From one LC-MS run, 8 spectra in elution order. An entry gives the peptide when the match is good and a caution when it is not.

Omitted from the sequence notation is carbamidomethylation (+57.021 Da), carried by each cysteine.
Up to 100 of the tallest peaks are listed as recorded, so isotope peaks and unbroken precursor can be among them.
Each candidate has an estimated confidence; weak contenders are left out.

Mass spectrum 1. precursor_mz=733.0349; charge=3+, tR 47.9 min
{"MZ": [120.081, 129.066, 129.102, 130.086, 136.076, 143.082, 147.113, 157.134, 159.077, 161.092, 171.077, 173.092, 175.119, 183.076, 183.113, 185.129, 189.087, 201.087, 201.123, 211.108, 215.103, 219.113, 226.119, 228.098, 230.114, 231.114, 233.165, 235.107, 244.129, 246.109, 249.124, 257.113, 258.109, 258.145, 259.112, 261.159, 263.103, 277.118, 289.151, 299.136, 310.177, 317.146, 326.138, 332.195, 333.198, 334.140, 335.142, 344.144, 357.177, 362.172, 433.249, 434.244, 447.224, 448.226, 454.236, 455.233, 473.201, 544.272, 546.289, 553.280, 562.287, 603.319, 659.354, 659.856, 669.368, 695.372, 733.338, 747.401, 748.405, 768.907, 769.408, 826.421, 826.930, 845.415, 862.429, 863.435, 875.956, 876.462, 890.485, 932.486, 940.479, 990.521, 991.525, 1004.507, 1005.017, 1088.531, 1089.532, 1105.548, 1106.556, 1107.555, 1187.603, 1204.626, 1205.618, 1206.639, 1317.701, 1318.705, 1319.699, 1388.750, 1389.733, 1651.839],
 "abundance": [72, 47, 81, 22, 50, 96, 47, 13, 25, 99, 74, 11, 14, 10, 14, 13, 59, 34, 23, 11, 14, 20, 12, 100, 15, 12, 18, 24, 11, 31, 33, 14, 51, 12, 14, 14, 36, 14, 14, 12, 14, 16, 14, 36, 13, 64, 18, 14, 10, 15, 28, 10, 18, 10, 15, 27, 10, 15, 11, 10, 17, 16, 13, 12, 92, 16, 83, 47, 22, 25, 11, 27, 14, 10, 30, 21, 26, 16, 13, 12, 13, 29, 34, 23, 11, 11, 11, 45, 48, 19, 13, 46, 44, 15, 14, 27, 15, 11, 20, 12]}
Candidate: STGAEVDFALVDKDGKETGQK as its M+2 isotope
Estimated probability: 0.99
Share of listed intensity explained: 55% | Species: Treponema denticola
Identified fragments:
ion	m/z
b3-H2O	228.10
a2	161.09
y1-H2O	129.10
b2-H2O	171.08
immonium F	120.08
internal DFA	334.14
b2	189.09
internal GAE	258.11
y10 M+1	1106.56
y7	747.40
y1	147.11
y11	1204.63
y10	1105.55
y3	332.20
y9 M+1	991.53
b3	246.11
y8	862.43
y9	990.52
y12 M+1	1318.71
y1-NH3	130.09
y7 M+1	748.41
y8 M+1	863.44
y10 M+2	1107.56
internal DFA M+1	335.14
internal DFAL	447.22
y5	562.29
b4	317.15
y5-H2O	544.27
internal VDF	362.17
internal TGA	230.11
y12 M+2	1319.70
a4	289.15
internal GAE M+1	259.11
internal EVD	344.14
y12	1317.70
internal EVD-H2O	326.14
y12^2	659.35
y11-NH3	1187.60
y3 M+1	333.20
y12^2 M+1	659.86
b4-H2O	299.14
y2-NH3	258.15
y13	1388.75
y10-NH3 M+1	1089.53
y10-NH3	1088.53
internal GAEV	357.18
internal DFAL M+1	448.23
y10^2	553.28

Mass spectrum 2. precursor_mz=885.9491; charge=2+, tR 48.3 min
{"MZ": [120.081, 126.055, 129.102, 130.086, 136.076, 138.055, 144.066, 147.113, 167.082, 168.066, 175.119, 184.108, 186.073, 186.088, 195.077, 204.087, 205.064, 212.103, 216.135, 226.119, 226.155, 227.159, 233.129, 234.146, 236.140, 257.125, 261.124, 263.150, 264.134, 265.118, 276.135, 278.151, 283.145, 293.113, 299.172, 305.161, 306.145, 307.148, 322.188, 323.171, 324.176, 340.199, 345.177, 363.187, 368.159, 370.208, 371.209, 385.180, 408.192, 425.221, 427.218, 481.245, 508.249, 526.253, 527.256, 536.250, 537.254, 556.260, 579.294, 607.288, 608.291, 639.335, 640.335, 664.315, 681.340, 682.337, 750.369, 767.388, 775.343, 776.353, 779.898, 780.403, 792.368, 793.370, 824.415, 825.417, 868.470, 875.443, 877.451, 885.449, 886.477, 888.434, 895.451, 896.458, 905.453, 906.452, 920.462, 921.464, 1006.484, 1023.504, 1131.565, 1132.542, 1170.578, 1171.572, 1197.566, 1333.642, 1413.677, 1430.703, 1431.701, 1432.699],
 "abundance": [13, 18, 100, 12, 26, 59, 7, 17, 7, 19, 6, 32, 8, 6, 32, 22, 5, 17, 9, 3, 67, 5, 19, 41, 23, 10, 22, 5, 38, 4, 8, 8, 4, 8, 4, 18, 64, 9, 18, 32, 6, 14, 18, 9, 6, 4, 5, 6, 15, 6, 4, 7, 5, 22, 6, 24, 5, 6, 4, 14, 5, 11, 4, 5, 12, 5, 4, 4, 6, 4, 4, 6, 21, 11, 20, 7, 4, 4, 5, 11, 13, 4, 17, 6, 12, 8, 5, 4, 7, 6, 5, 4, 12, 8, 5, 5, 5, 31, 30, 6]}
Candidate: NPKPYFQAGQIYESK as its M+1 isotope
Estimated probability: 0.99
Share of listed intensity explained: 54% | Species: Treponema denticola
Identified fragments:
ion	m/z
y1-H2O	129.10
y2	234.15
b3-NH3	323.17
b2-NH3	195.08
a2	184.11
y12	1430.70
y12 M+1	1431.70
immonium Y	136.08
internal PYFQ	536.25
y4	526.25
y7	824.42
y3-H2O	345.18
b3-H2O	322.19
b2	212.10
y1	147.11
y8	895.45
internal PYF	408.19
internal PYFQA	607.29
b3	340.20
immonium F	120.08
y10	1170.58
y1-NH3	130.09
y5	639.34
p^2	885.45
internal QAG	257.13
y3	363.19
y2-H2O	216.14
y10 M+1	1171.57
y7 M+1	825.42
y9-NH3	1006.48
y13^2 M+1	780.40
y12 M+2	1432.70
y8 M+1	896.46
y4 M+1	527.26
y9	1023.50
internal QAGQ	385.18
b3-NH3 M+1	324.18
b10	1131.57
y11	1333.64
internal PYFQ M+1	537.25
y8-H2O	877.45
y12-NH3	1413.68
internal PYFQA M+1	608.29
y6	767.39
y13^2	779.90
b7	875.44
y6-NH3	750.37
internal GQI	299.17
internal AGQI	370.21
y5 M+1	640.34

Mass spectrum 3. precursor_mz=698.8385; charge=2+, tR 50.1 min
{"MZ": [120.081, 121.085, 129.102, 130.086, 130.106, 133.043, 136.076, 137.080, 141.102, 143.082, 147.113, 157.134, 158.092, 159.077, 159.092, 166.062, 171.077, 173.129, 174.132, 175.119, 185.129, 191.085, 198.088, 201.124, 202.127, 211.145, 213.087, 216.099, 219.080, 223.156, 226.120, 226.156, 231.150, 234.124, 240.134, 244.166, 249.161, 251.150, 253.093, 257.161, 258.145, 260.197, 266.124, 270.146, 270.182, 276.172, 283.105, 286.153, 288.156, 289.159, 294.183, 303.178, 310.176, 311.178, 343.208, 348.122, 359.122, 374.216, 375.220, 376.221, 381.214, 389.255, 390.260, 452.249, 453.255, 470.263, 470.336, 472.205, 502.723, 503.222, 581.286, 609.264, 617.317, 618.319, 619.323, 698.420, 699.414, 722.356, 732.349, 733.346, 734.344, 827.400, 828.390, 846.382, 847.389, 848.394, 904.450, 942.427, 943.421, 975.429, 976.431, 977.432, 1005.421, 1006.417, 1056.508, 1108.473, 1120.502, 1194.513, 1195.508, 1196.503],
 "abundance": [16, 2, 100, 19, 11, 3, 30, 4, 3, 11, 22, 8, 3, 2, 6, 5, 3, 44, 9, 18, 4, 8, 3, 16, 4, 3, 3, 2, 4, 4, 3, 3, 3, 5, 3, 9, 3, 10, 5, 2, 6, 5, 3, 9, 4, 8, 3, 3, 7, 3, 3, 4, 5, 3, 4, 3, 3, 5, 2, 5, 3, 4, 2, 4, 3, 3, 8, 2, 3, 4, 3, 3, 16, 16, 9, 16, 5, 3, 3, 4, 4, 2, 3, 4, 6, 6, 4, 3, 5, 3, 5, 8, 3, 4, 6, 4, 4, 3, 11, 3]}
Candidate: FKIDYM(ox)EAAYK as its M+2 isotope
Estimated probability: 0.80
Identified fragments:
ion	m/z
y1-H2O	129.10
immonium Y	136.08
y1	147.11
y1-NH3	130.09
immonium F	120.08
y1-H2O M+1	130.11
b2	276.17
y2	310.18
b7	943.42
y8	1006.42
immonium Y M+1	137.08
y4	452.25
b3	389.26
y3	381.21
y8-CH4SO	942.43
y5	581.29
y7-CH4SO	827.40
immonium F M+1	121.09

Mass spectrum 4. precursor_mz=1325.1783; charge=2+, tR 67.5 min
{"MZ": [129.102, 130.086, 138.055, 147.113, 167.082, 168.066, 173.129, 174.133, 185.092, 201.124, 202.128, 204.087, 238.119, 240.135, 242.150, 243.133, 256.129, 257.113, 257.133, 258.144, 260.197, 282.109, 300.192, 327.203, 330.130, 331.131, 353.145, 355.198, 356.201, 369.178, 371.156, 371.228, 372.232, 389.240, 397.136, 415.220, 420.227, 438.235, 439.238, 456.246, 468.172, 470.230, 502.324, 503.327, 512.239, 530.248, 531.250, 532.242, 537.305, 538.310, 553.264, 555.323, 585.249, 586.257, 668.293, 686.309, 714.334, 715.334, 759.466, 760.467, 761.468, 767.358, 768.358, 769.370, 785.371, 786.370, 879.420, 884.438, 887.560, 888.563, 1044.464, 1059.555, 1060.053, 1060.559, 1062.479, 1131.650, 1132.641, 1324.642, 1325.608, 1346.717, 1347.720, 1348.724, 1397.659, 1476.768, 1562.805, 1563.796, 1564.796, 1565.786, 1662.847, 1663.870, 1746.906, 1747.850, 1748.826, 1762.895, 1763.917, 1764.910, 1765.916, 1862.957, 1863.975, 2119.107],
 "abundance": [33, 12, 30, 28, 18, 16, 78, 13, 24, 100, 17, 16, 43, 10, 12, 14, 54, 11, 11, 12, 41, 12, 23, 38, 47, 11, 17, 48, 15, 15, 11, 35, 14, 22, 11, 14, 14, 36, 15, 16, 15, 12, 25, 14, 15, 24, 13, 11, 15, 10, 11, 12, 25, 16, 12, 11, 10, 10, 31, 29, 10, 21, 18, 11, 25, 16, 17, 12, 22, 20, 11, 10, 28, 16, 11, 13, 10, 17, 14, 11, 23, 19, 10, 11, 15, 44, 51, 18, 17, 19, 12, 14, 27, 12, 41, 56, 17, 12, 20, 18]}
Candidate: SLVDDPSAVTVSESENEKGTVIELK as its M+3 isotope
Estimated probability: 0.80
Other candidates: SLVDDPSAVTVSESEN(deam)EKGTVIELK as its M+2 isotope [0.15]
The 1 Da shift has two readings: isotope or deamidation.
Species: Treponema denticola
Identified fragments, taking the likeliest candidate:
ion	m/z
b2	201.12
a2	173.13
internal PSA	256.13
y14 M+2	1564.80
internal PSAV	355.20
internal VDD	330.13
y14 M+1	1563.80
internal PSA-H2O	238.12
y2	260.20
y3-H2O	371.23
y1-H2O	129.10
y7	759.47
y7 M+1	760.47
y1	147.11
b8	785.37
y4	502.32
b5	530.25
b3	300.19
y12 M+1	1347.72
y8	887.56
y3	389.24
b8-H2O	767.36
y8 M+1	888.56
y12 M+2	1348.72
b8-H2O M+1	768.36
b2 M+1	202.13
b8 M+1	786.37
internal PSAVT	456.25
b5-H2O	512.24
y14	1562.81
internal PSAV M+1	356.20
b4	415.22
y3-H2O M+1	372.23
y4 M+1	503.33
a2 M+1	174.13
b5 M+1	531.25
b9	884.44
y16	1762.90
y1-NH3	130.09
internal SAV	258.14
internal PSA M+1	257.13
internal VDD M+1	331.13
y12	1346.72
internal DPSA	371.16
internal SAV-H2O	240.14
y7 M+2	761.47
b7 M+1	715.33
b7	714.33

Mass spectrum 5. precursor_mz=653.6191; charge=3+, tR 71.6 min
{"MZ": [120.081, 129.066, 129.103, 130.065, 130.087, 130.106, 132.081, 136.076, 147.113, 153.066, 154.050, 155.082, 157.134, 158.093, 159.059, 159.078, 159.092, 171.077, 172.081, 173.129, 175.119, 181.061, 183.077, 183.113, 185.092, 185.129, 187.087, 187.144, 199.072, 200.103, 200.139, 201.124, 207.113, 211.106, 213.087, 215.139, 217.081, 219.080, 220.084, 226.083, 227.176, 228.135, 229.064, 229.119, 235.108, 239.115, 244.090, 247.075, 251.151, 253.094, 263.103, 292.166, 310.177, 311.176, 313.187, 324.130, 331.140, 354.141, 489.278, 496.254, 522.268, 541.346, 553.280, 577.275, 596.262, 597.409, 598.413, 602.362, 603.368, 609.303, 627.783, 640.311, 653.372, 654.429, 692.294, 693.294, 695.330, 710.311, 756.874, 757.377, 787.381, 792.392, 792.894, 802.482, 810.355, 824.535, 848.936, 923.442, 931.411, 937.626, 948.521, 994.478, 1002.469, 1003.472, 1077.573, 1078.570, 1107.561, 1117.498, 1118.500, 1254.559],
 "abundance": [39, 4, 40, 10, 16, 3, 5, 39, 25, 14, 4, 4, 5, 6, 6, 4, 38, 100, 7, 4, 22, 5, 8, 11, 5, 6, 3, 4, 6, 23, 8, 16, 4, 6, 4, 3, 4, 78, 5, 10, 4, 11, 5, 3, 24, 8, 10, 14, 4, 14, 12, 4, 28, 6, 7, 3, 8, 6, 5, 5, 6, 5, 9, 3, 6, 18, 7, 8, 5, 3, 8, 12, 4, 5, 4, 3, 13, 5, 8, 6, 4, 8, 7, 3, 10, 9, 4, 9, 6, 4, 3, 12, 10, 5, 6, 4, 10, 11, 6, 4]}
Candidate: DMENLTHDAGSFSGWYK as its M+1 isotope
Estimated probability: 0.98
Share of listed intensity explained: 40% | Species: Treponema denticola
Identified fragments:
ion	m/z
a2	219.08
y1-H2O	129.10
immonium F	120.08
immonium Y	136.08
immonium W	159.09
y2	310.18
y1	147.11
y1-NH3	130.09
b2	247.08
y5	640.31
y10	1117.50
y9	1002.47
y4	553.28
y11^2	627.78
internal SGW	331.14
internal THD	354.14
y10 M+1	1118.50
a2 M+1	220.08
b2-H2O	229.06
y9 M+1	1003.47
y3	496.25
y6	787.38
y2-H2O	292.17
y11	1254.56
y1-H2O M+1	130.11
internal HDA	324.13

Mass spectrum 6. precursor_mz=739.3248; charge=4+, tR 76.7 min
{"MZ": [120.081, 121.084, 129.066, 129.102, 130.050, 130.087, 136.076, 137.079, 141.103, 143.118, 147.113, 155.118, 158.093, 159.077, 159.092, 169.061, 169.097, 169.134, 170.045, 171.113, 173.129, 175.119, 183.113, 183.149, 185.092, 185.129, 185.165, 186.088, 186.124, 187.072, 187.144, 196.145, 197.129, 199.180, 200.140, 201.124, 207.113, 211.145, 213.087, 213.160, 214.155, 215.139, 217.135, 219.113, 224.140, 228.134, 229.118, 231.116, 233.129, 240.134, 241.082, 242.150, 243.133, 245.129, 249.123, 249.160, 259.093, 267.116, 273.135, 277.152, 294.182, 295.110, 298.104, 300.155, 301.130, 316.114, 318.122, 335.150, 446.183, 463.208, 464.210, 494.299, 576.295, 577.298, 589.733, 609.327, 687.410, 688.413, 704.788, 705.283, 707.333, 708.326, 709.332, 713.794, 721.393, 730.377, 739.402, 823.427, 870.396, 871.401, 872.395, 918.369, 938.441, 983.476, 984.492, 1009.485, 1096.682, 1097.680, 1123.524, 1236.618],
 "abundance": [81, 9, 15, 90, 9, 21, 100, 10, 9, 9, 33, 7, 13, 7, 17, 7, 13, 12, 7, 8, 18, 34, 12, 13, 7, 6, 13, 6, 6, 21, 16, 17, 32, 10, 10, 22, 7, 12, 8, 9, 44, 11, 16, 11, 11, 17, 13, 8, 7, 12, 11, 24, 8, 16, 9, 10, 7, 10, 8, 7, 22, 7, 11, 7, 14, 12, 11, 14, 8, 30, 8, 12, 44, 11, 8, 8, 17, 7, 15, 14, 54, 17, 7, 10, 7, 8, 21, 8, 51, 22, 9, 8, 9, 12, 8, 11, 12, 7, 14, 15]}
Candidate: HYKDMQDMEFTVEEGELYMLQCR as its M+2 isotope
Estimated probability: 0.99
Share of listed intensity explained: 39% | Species: Treponema denticola
Identified fragments:
ion	m/z
immonium Y	136.08
immonium F	120.08
y5	707.33
y6	870.40
y4	576.30
y1	175.12
y3	463.21
y6 M+1	871.40
b11-H2O^2	704.79
y2	335.15
b2	301.13
b11-H2O^2 M+1	705.28
y1-NH3	158.09
internal EEG	316.11
y7	983.48
y4 M+1	577.30
internal EEG-H2O	298.10
y2-NH3	318.12
immonium Y M+1	137.08
b11^2	713.79
immonium F M+1	121.08
b9^2	589.73
a2	273.14
y3-NH3	446.18
y3 M+1	464.21
b7	918.37
internal GEL	300.16

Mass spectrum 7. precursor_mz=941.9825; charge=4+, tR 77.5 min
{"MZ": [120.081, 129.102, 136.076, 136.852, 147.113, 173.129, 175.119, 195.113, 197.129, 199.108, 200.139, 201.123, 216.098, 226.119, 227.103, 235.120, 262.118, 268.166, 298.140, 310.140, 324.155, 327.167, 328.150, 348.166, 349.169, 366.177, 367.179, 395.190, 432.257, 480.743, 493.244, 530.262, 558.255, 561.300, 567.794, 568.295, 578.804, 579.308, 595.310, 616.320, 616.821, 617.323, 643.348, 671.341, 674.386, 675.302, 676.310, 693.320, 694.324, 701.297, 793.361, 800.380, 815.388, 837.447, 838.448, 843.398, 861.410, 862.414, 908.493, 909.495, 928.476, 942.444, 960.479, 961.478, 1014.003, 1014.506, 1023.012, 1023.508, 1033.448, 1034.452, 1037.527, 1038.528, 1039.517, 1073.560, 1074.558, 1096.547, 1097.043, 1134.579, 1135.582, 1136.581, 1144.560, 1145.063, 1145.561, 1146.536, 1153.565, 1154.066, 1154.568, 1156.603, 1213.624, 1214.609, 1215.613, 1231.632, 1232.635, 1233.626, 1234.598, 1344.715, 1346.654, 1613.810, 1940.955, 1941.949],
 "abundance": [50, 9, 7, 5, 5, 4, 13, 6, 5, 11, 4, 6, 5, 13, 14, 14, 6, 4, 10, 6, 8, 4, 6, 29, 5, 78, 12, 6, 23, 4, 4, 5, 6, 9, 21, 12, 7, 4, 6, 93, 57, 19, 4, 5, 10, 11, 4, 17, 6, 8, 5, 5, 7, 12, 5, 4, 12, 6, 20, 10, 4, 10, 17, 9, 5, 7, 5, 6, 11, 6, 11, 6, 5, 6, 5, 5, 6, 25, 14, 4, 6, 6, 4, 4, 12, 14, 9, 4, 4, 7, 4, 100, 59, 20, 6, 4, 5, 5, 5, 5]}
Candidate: EVHPTEPAVITVGQFHSGSAFN(deam)IIPPEAYLEGTVR as its M+1 isotope
Estimated probability: 0.50
Other candidates: EVHPTEPAVITVGQFHSGSAFNIIPPEAYLEGTVR as its M+2 isotope [0.40]
The 1 Da shift has two readings: isotope or deamidation.
Species: Treponema denticola
Identified fragments, taking the likeliest candidate:
ion	m/z
y11	1231.63
y11^2	616.32
b3	366.18
y11 M+1	1232.64
y11^2 M+1	616.82
immonium F	120.08
b3-H2O	348.17
y10	1134.58
y4	432.26
y10^2	567.79
y11^2 M+2	617.32
b6	693.32
b9	960.48
internal EP	227.10
y10 M+1	1135.58
internal HP	235.12
y1	175.12
y10^2 M+1	568.30
b8	861.41
b3 M+1	367.18
y7	837.45
y9	1037.53
internal PT	199.11
internal EPA	298.14
y6	674.39
b9 M+1	961.48
y5	561.30
internal PPE	324.16
y11-NH3	1214.61
immonium Y	136.08
b20-H2O^2 M+1	1014.51
b11-H2O^2	578.80
b10	1073.56
internal PPEA	395.19
y9 M+1	1038.53
b21^2 M+1	1097.04
b20^2 M+1	1023.51
internal PTE-H2O	310.14
b8 M+1	862.41
internal PTE	328.15
internal PP	195.11
a2	201.12
internal PPEAY	558.26
internal PTEPAV	595.31
b6 M+1	694.32
b21^2	1096.55
b10 M+1	1074.56
b20^2	1023.01
b20-H2O^2	1014.00
internal PPEAYL	671.34
b3-H2O M+1	349.17
internal GSA	216.10
y7 M+1	838.45
b9^2	480.74
y10 M+2	1136.58
y11-NH3 M+1	1215.61
b11-H2O	1156.60
b11-H2O^2 M+1	579.31
b8-H2O	843.40
internal PAV	268.17
y11-H2O	1213.62
y12	1344.72

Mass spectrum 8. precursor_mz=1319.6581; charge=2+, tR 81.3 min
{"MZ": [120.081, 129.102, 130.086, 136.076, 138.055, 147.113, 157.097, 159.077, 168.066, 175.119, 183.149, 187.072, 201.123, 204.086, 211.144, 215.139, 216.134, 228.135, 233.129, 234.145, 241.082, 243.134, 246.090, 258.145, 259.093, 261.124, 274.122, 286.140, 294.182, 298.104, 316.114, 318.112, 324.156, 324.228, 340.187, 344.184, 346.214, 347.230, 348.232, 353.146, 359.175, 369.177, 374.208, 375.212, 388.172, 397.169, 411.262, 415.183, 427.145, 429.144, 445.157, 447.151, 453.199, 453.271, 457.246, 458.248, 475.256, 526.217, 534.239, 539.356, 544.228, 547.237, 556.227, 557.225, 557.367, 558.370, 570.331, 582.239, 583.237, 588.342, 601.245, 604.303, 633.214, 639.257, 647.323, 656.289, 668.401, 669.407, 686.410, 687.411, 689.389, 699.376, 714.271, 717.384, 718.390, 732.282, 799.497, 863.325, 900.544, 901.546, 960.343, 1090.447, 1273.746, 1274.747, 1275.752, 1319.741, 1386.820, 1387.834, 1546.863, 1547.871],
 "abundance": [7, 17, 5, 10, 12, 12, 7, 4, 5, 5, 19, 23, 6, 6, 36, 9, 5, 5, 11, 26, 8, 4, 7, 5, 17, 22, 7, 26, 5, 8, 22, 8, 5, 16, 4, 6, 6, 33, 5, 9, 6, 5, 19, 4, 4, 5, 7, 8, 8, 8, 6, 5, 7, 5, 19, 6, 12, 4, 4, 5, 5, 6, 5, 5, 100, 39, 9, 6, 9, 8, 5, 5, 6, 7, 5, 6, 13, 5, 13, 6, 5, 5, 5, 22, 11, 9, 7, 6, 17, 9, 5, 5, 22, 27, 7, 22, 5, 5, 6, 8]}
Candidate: VGEEEGMMNICLPYITLEPIISK as its M+2 isotope
Estimated probability: 0.99
Share of listed intensity explained: 80% | Species: Treponema denticola
Identified fragments:
ion	m/z
y5	557.37
y5 M+1	558.37
internal LP	211.14
y3	347.23
y11 M+1	1274.75
b3	286.14
y2	234.15
internal GE	187.07
internal PY	261.12
internal GEE	316.11
y11	1273.75
internal PYITLE	717.38
internal LP-CO	183.15
internal LPY	374.21
y8	900.54
a2	129.10
internal EE	259.09
internal PII	324.23
y6	686.41
y6-H2O	668.40
internal PYIT	475.26
y1	147.11
internal PYITLE M+1	718.39
internal PY-CO	233.13
immonium Y	136.08
y8 M+1	901.55
internal IT	215.14
b7	732.28
b6-H2O	583.24
internal PYITL	588.34
internal EE-H2O	241.08
internal GEE-H2O	298.10
internal EGM	318.11
y13 M+1	1547.87
b4	415.18
y11 M+2	1275.75
internal IC	274.12
y7	799.50
internal MN	246.09
internal PIIS	411.26
b2	157.10
y6 M+1	687.41
y13	1546.86
internal TLE	344.18
internal IS	201.12
b8	863.33
internal MNI	359.18
internal GEEE	445.16
b10	1090.45
y3 M+1	348.23
b4-H2O	397.17
internal NI	228.14
b6	601.25
y5-H2O	539.36
y12	1386.82
y6-H2O M+1	669.41
internal LEPI	453.27
a3	258.15
b9-NH3	960.34
b5	544.23
y2-H2O	216.13
b7-H2O	714.27
y12 M+1	1387.83
y1-NH3	130.09
internal CLPY	534.24
internal GE-CO	159.08
internal LPY M+1	375.21
b5-H2O	526.22
internal LE	243.13
internal LEP	340.19

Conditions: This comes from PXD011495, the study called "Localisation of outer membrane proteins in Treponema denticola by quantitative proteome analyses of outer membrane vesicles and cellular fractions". Sample from Treponema denticola ATCC 35405. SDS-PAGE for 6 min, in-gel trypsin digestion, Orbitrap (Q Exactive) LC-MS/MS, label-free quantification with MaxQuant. Recorded for this sample: strain: ATCC 35405. The digesting enzyme was trypsin. Fragmentation by HCD; spectra measured on Q Exactive.